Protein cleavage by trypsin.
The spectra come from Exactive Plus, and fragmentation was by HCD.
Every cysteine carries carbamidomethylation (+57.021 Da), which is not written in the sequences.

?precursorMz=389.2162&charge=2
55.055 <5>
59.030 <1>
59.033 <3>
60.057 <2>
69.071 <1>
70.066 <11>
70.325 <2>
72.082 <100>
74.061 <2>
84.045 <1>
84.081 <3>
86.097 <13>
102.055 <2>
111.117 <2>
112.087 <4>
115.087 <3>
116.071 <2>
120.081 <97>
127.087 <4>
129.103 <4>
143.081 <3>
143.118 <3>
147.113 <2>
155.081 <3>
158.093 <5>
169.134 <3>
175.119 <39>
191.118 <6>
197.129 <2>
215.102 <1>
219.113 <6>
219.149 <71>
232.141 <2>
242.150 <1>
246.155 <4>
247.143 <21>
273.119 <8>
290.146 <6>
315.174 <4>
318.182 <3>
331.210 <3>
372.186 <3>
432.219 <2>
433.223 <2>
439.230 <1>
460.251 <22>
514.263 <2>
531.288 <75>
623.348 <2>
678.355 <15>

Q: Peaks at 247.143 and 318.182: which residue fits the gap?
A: Here the gap is 71.039, a match for alanine (A) with its residue mass of 71.037.

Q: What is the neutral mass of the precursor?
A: (m/z − 1.00728) × 2 = 776.418 Da.

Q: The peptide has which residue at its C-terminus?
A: Arginine, symbol R.

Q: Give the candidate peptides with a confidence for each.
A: VFAAVDR
Confidence: 0.99

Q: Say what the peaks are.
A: Imm-V (72.082); Imm-R-NH3 (112.087); internal AA-CO (115.087); Imm-F (120.081); internal AA (143.081); y1-NH3 (158.093); y1 (175.119); internal FA-CO (191.118); internal VD (215.102); internal FA (219.113); a2 (219.149); internal AAV (242.150); b2 (247.143); y2-NH3 (273.119); y2 (290.146); b3 (318.182); y3-NH3 (372.186); y4 (460.251); y5-NH3 (514.263); y5 (531.288); y6 (678.355)

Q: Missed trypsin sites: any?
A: Count: 0.